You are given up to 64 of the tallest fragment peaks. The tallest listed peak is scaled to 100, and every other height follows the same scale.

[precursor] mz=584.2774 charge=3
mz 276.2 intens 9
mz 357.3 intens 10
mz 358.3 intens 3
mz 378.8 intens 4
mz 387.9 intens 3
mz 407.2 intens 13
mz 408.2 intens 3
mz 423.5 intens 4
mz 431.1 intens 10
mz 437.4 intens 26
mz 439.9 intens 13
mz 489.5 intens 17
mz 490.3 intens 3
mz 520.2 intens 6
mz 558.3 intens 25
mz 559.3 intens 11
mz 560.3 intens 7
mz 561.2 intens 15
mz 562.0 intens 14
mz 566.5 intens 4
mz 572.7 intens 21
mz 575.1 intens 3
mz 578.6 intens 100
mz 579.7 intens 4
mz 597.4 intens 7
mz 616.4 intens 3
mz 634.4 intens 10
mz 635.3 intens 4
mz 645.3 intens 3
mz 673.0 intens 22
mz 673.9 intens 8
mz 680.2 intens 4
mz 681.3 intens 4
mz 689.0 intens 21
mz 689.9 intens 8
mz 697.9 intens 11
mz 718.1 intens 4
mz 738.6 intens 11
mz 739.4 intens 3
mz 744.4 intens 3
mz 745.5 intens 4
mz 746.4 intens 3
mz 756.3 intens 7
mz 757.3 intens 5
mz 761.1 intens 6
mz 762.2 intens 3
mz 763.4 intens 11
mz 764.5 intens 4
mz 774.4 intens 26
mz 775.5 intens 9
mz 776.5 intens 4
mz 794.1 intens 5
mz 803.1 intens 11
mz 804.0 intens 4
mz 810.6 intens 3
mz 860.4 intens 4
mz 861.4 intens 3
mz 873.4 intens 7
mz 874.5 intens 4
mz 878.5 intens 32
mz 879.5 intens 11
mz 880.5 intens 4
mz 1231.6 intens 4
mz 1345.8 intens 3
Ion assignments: 276.2: y2+, 407.2: y3+, 520.2: y4+, 634.4: y5+, 763.4: y6+, 878.5: y7+, 439.9: y7++, 489.5: y8++, 597.4: y10++, 810.6: y14++, 558.3: b5+, 645.3: b6+, 774.4: b7+, 387.9: b7++, 873.4: b8+, 437.4: b8++, 1231.6: b11+, 673.0: b12++, 738.6: b13++, 803.1: b14++, 860.4: y7-H2O+, 378.8: b7-H2O++, 578.6: prec-H2O+++, 408.2: y3+ isotope, 635.3: y5+ isotope, 764.5: y6+ isotope, 775.5: b7+ isotope, 874.5: b8+ isotope, 879.5: y7+ isotope
Candidate peptides:
- MLEALSEVDENLMEK (99%)
Formula: C73H123N17O28S2
Monoisotopic mass: 1749.8165 Da
Precursor mass error: -3.5 ppm
Share of listed intensity explained: 63%
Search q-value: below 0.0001
Observed mass: 1749.810 Da
Residues the ladder does not order: L2-L5

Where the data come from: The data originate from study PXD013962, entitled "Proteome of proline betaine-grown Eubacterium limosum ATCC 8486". Biological source: Eubacterium limosum. Peptides were produced with trypsin as the protease. Instrument of acquisition: Orbitrap Fusion. The fragment scans are low resolution (about ±0.5 m/z).